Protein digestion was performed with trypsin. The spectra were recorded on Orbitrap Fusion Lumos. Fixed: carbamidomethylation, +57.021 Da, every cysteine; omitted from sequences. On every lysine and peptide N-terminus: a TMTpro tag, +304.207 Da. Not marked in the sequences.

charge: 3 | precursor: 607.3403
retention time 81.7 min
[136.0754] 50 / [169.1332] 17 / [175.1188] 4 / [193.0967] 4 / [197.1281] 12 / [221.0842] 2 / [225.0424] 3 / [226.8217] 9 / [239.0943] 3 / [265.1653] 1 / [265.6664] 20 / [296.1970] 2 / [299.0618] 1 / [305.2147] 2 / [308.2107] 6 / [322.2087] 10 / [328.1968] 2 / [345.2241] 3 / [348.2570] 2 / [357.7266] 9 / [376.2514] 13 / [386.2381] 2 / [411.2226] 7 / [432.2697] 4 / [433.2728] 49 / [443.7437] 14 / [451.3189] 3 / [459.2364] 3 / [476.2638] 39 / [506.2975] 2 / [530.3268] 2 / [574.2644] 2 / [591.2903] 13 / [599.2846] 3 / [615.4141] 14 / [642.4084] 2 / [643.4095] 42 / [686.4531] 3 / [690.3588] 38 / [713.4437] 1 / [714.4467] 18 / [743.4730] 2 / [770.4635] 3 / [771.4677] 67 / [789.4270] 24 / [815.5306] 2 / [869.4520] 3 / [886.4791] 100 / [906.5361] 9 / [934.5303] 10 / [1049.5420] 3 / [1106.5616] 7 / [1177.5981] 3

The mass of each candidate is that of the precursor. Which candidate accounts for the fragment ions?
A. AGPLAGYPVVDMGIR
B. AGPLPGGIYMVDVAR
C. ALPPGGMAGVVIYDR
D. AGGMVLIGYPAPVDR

A. Matched ions (b and y): 18 for A, 8 for B, 3 for C and 3 for D.

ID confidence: confident, 99%
Marked peaks: 136.08 Imm-Y; 169.13 int(PV-CO); 175.12 y1; 197.13 int(PV); 296.20 int(PVV); 305.21 tag ion; 328.20 y3-NH3; 345.22 y3; 348.26 a1; 376.25 b1; 411.22 int(PVVD); 433.27 b2; 443.74 y8++; 459.24 y4-NH3; 476.26 y4; 530.33 b3; 574.26 y5-NH3; 591.29 y5; 599.28 int(PVVDMG); 615.41 a4; 643.41 b4; 686.45 a5; 690.36 y6; 714.45 b5; 743.47 a6; 771.47 b6; 789.43 y7; 869.45 y8-NH3; 886.48 y8; 906.54 a7; 934.53 b7; 1049.54 y9; 1106.56 y10; 1177.60 y11